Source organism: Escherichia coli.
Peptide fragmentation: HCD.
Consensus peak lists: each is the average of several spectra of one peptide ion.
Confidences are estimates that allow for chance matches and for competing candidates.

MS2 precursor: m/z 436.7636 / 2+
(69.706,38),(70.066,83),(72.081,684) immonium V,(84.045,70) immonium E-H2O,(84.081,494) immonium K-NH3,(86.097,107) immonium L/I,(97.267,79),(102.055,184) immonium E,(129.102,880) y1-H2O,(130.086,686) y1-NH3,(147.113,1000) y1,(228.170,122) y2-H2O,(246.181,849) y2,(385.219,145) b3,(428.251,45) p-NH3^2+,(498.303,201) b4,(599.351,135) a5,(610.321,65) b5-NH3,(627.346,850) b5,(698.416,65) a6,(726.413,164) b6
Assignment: RVEIEVK (confidence 90%)
Modified residues: none
Monoisotopic mass: 871.5127 Da
Residues whose order the peaks leave open: R1-E3